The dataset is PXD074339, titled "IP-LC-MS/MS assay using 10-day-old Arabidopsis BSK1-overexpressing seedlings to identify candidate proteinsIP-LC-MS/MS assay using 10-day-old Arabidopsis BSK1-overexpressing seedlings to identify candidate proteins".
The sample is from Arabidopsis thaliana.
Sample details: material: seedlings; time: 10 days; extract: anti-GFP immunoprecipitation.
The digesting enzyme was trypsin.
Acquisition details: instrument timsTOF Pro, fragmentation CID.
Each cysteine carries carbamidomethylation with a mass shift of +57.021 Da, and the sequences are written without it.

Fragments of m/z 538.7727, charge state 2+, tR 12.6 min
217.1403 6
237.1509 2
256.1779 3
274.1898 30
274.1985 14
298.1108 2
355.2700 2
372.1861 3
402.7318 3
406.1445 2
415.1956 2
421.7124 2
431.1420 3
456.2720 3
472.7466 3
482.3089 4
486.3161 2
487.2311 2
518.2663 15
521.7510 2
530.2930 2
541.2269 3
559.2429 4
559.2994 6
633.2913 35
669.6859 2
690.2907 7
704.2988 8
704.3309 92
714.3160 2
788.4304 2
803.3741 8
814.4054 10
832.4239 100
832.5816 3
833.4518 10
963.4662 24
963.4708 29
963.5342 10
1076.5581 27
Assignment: IMKADEDVR (confidence 0.99)
Monoisotopic mass: 1075.5332 Da; Mass error: -2.2 ppm; Matched intensity: 73%; Bond coverage: 6 of 8; Residues whose order the peaks leave open: E6-D7, V8-R9
Peak labels:
* 832.4239 = y7
* 704.3309 = y6
* 633.2913 = y5
* 274.1898 = y2
* 1076.5581 = precursor
* 963.4662 = y8
* 518.2663 = y4
* 814.4054 = y7-H2O
* 803.3741 = b7
* 559.2994 = b5
* 217.1403 = a2
* 256.1779 = y2-H2O
* 372.1861 = y3-NH3